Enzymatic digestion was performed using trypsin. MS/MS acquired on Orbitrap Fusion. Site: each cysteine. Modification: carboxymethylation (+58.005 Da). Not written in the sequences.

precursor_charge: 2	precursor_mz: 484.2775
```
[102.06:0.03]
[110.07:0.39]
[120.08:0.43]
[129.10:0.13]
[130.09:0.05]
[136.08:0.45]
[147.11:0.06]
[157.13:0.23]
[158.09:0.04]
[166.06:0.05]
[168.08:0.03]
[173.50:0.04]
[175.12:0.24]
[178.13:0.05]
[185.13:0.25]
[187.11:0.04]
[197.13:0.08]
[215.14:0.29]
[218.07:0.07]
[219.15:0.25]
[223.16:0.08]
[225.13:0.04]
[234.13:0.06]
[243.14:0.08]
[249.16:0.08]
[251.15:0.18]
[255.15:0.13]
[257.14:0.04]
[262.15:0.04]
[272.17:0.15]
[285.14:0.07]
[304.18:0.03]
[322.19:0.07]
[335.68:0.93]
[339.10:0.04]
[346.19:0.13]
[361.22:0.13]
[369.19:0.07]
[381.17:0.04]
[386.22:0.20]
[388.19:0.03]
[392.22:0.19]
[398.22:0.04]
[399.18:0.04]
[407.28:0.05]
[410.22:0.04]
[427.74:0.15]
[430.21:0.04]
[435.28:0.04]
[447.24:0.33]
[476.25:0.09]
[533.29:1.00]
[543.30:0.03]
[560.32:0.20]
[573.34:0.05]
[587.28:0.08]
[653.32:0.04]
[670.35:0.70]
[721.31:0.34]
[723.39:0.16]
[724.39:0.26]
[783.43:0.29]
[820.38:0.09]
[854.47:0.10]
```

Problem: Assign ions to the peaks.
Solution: {"y1 +R": 175.12, "y2 +P": 272.17, "y3 +N": 386.22, "y4 +F": 533.29, "y5 +H": 670.35, "y5(2+)": 335.68, "y6 +L": 783.43, "y6(2+)": 392.22, "y7 +A": 854.47, "y7(2+)": 427.74, "b2 +LA": 185.13, "b4 +LH": 435.28, "y1-17": 158.09, "y2-17": 255.15, "y3-17": 369.19, "y5-17": 653.32, "a2": 157.13, "a4": 407.28, "internal LH-28": 223.16, "internal LH": 251.15, "internal HF-28": 257.14, "internal HF": 285.14, "internal ALH": 322.19, "internal LHF": 398.22, "internal HFN": 399.18, "immonium H": 110.07, "immonium F": 120.08}

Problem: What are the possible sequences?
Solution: {"LALHFNPR": "very high, 98%"}

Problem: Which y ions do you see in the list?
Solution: y1, y2, y3, y4, y5, y6 and y7.

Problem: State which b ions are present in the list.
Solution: b2 and b4.

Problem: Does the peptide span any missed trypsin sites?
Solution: Missed cleavages: none.

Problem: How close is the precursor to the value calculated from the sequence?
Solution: Against the calculated m/z of 484.2772, the error is +0.5 ppm.